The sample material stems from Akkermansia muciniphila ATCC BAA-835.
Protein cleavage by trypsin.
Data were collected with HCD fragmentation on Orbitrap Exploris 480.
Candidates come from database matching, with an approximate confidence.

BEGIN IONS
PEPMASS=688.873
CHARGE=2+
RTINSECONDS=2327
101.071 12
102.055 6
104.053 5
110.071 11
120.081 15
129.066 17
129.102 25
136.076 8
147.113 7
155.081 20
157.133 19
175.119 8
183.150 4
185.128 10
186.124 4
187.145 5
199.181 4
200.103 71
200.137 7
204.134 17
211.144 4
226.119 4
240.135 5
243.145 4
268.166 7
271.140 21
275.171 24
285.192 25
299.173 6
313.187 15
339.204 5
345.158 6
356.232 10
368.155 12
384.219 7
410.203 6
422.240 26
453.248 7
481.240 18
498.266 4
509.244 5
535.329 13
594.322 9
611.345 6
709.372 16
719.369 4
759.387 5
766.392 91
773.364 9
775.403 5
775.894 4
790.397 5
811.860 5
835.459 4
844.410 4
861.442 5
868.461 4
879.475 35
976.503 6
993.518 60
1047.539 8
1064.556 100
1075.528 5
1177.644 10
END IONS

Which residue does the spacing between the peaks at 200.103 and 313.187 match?
A gap of 113.084 fits leucine or isoleucine (L/I), residue mass 113.084.

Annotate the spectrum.
147.113 = y1 | 204.134 = y2 | 275.171 = y3 | 422.240 = y4 | 535.329 = y5 | 709.372 = y6 | 766.392 = y7 | 879.475 = y8 | 993.518 = y9 | 1064.556 = y10 | 1177.644 = y11 | 129.066 = b2 | 200.103 = b3 | 313.187 = b4 | 498.266 = b6 | 611.345 = b7 | 129.102 = y1-H2O | 186.124 = y2-H2O | 1047.539 = y10-NH3 | 481.240 = b6-NH3 | 594.322 = b7-NH3 | 101.071 = a2 | 285.192 = a4 | 157.133 = internal AI-CO | 185.128 = internal AI | 299.173 = internal IAN | 345.158 = internal LGC(pam) | 120.081 = F immonium

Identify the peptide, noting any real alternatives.
GAAIANLGC(pam)LFAGK
P(correct): 90%

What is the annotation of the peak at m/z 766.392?
mz=766.392; ion=y7; description=the last 7 residues (GCLFAGK), charge 1+

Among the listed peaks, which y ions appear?
y1, y2, y3, y4, y5, y6, y7, y8, y9, y10 and y11.

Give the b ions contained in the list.
b2, b3, b4, b6 and b7.

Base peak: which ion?
You are looking at y10 at m/z 1064.556, which corresponds to the last 10 residues (ANLGCLFAGK), charge 1+.